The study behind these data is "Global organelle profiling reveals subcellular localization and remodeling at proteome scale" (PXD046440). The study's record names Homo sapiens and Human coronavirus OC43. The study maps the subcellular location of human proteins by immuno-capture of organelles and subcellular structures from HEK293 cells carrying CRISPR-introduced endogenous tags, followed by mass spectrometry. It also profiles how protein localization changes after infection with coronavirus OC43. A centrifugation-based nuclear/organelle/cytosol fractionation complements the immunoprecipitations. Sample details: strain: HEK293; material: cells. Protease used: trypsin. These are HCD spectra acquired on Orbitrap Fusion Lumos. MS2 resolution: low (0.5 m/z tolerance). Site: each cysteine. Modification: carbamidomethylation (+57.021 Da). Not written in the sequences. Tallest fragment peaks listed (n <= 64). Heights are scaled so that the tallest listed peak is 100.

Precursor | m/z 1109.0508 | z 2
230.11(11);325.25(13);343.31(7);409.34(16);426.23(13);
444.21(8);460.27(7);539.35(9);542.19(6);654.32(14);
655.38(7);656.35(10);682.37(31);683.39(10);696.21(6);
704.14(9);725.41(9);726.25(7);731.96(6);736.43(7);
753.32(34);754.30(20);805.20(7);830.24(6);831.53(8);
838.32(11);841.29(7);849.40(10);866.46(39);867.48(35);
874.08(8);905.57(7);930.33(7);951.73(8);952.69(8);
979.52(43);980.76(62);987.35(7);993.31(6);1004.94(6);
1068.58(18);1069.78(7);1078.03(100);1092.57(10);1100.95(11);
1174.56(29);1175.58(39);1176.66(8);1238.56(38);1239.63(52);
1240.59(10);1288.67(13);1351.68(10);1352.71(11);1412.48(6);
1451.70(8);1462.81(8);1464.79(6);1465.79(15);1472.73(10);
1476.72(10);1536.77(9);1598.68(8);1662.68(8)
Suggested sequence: PLNYGHALLPGEGAAM(ox)AEYVK
Confidence: very likely, 90%
Modified residues: oxidation on M16; Formula: C100H153N25O30S; Calculated mass: 2216.0936 Da; Error: -2.9 ppm; Matched intensity: 32%; Bond coverage: 6 of 20; From protein: NF-kappa-B-activating protein (NKAP, Q8N5F7); Location: 306-326; Organism: Homo sapiens
Peak annotations:
230.11(11) <unknown>;325.25(13) <b3>;343.31(7) <unknown>;409.34(16) <y3>;426.23(13) <unknown>;
444.21(8) <unknown>;460.27(7) <a4>;539.35(9) <unknown>;542.19(6) <unknown>;654.32(14) <a6>;
655.38(7) <unknown>;656.35(10) <unknown>;682.37(31) <b6>;683.39(10) <b6 M+1>;696.21(6) <unknown>;
704.14(9) <unknown>;725.41(9) <a7>;726.25(7) <unknown>;731.96(6) <unknown>;736.43(7) <b7-NH3>;
753.32(34) <b7>;754.30(20) <b7 M+1>;805.20(7) <unknown>;830.24(6) <unknown>;831.53(8) <unknown>;
838.32(11) <unknown>;841.29(7) <unknown>;849.40(10) <b8-NH3>;866.46(39) <b8>;867.48(35) <unknown>;
874.08(8) <unknown>;905.57(7) <unknown>;930.33(7) <unknown>;951.73(8) <unknown>;952.69(8) <unknown>;
979.52(43) <b9>;980.76(62) <unknown>;987.35(7) <unknown>;993.31(6) <unknown>;1004.94(6) <unknown>;
1068.58(18) <unknown>;1069.78(7) <unknown>;1078.03(100) <unknown>;1092.57(10) <unknown>;1100.95(11) <unknown>;
1174.56(29) <unknown>;1175.58(39) <unknown>;1176.66(8) <unknown>;1238.56(38) <y12>;1239.63(52) <unknown>;
1240.59(10) <unknown>;1288.67(13) <unknown>;1351.68(10) <y13>;1352.71(11) <unknown>;1412.48(6) <unknown>;
1451.70(8) <unknown>;1462.81(8) <unknown>;1464.79(6) <y14>;1465.79(15) <unknown>;1472.73(10) <unknown>;
1476.72(10) <unknown>;1536.77(9) <unknown>;1598.68(8) <unknown>;1662.68(8) <b17-NH3>